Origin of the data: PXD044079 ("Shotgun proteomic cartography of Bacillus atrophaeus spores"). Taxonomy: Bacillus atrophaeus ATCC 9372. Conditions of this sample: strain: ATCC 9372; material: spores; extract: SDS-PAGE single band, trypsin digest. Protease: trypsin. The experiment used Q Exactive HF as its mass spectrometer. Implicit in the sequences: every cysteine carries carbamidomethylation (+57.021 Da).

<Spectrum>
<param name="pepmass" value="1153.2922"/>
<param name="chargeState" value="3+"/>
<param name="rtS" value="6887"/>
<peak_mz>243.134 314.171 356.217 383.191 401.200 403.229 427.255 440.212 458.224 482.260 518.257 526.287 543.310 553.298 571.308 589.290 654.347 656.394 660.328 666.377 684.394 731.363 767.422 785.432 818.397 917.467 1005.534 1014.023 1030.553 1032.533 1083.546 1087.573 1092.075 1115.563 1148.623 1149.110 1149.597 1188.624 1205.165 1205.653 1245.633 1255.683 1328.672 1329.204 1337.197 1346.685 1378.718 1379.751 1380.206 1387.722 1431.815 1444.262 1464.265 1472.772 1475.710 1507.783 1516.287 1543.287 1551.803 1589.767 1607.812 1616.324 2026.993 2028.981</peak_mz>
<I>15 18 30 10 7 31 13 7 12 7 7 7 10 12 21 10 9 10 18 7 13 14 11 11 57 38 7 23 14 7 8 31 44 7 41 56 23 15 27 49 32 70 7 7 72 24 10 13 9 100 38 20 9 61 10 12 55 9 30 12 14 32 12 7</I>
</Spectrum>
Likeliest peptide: ILEASGLTYTIIRPGGLLNETGTGLVSAAADVER
Reliability: 99%
Calculated mass: 3456.8464 Da
Source protein: Epimerase (BATR1942_02740, A0ABM5LUL8)
Annotation: 243.134 [internal LE] | 314.171 [internal LEA] | 356.217 [b3] | 401.200 [internal LEAS] | 403.229 [y3] | 427.255 [b4] | 458.224 [internal LNET] | 518.257 [y4] | 543.310 [a6] | 553.298 [b6-H2O] | 571.308 [b6] | 589.290 [y5] | 656.394 [a7] | 660.328 [y6] | 666.377 [b7-H2O] | 684.394 [b7] | 731.363 [y7] | 767.422 [b8-H2O] | 785.432 [b8] | 818.397 [y8] | 917.467 [y9] | 1014.023 [y21++] | 1030.553 [y10] | 1083.546 [y22-NH3++] | 1087.573 [y11] | 1092.075 [y22++] | 1148.623 [y23++] | 1188.624 [y12] | 1205.165 [y24++] | 1205.653 [b24-H2O++] | 1245.633 [y13] | 1255.683 [y25++] | 1328.672 [y14-H2O] | 1337.197 [y26++] | 1346.685 [y14] | 1378.718 [y27-H2O++] | 1387.722 [y27++] | 1431.815 [b13] | 1444.262 [y28++] | 1464.265 [y29-NH3++] | 1472.772 [y29++] | 1475.710 [y15] | 1507.783 [y30-NH3++] | 1516.287 [y30++] | 1543.287 [y31-NH3++] | 1551.803 [y31++] | 1589.767 [y16] | 1607.812 [y32-NH3++] | 1616.324 [y32++]